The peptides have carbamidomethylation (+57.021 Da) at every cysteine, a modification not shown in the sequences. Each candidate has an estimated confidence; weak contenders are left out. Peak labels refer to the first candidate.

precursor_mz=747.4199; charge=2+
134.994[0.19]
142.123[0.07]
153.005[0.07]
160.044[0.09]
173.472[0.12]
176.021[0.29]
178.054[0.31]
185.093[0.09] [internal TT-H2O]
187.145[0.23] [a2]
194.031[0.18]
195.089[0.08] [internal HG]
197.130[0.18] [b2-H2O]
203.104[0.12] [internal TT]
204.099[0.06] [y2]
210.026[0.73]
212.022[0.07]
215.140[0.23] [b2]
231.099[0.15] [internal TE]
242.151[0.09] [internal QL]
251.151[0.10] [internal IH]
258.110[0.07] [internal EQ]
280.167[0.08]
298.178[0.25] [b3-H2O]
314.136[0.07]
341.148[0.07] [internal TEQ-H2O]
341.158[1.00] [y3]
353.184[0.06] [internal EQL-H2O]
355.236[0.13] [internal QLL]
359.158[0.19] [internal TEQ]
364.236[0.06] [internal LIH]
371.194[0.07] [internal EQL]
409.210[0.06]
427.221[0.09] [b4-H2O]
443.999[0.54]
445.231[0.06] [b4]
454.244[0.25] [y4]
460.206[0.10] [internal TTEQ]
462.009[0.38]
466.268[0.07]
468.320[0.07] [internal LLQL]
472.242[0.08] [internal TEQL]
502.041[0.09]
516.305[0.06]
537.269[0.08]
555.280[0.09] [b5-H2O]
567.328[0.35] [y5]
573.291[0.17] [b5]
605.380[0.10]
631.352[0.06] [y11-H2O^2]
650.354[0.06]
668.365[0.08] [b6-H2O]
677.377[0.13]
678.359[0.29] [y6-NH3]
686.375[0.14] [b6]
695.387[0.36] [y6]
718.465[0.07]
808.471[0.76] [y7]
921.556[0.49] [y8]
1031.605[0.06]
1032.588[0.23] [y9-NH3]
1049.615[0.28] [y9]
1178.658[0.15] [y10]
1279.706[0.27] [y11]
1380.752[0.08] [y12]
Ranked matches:
* ITTEQLLQLIHGQ | 0.99
PTMs: none
Chemical formula: C66H112N18O21
Monoisotopic mass: 1492.8249 Da
Mass error: +0.2 ppm
Explained intensity: 66%
Bond coverage: 11 of 12
Observed mass: 1492.825 Da
Residues whose order the peaks leave open: G12-Q13

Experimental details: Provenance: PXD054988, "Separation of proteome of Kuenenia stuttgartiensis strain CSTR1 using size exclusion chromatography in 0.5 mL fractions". Sample source (organism): Candidatus Kuenenia stuttgartensis. Sample details: run type: fraction series; strain: CSTR1; material: cell extract; extract: size exclusion fraction F4 (0.5 mL); fraction: F4. Proteolysis was carried out with trypsin. For these measurements the instrument was Orbitrap Fusion and fragmentation was done by HCD.